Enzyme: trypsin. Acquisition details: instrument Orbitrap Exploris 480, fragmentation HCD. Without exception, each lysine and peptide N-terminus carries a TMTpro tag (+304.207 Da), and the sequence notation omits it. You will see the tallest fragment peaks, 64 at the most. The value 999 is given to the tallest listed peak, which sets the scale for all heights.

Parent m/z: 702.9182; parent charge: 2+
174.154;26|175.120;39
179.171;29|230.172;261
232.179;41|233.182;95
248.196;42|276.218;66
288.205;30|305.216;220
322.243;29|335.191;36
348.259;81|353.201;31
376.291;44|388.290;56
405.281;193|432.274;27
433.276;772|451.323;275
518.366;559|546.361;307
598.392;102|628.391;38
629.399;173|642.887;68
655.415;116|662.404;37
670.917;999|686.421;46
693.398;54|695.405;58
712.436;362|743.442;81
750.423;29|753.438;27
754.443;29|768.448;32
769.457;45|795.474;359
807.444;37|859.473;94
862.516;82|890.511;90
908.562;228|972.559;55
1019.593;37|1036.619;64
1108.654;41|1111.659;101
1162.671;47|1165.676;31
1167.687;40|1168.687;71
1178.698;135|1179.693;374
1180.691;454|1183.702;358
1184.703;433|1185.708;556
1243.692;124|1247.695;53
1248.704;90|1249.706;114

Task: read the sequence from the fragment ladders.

In neutral form, the 2+ precursor at m/z 702.9182 has a mass of 1403.822 Da.

y series from the C-terminal end, starting value H2O + H+ (19.018):
y1 451.323: +432.305 = K(+304.21)
y2 598.392: +147.069 = F
y3 655.415: +57.023 = G
y4 712.436: +57.021 = G
y5 859.473: +147.037 = M(+15.99)
y6 972.559: +113.086 = L/I
From the last y ion to the intact peptide (MH+): 432.27 = Q with the terminal +304.21

Start at 1.007 (a proton) and follow the b series from the N-terminus:
b1 433.276: +432.269 = Q with the terminal +304.21
b2 546.361: +113.085 = L/I
b3 693.398: +147.037 = M(+15.99)
b4 750.423: +57.025 = G
b5 807.444: +57.021 = G
From the final b ion to the full peptide (MH+, water subtracted): 579.37 = a gap that fits F + K(+304.21) (order open)

Assigned peptide QIM[Oxidation]GGFK, theoretical mass 1403.809 Da. Caveat: nothing in these steps tells L from I.

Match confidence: very high
Marked peaks:
intact tag: 305.216
a1: 405.281
b1: 433.276
y1: 451.323
a2: 518.366
b2: 546.361
y2: 598.392
b3-CH4SO: 629.399
y3: 655.415
precursor-CH4SO^2+: 670.917
b4-CH4SO: 686.421
b3: 693.398
y4-NH3: 695.405
y4: 712.436
b5-CH4SO: 743.442
b4: 750.423
y5-CH4SO: 795.474
b5: 807.444
y5: 859.473
b6-CH4SO: 890.511
y6-CH4SO: 908.562
y6: 972.559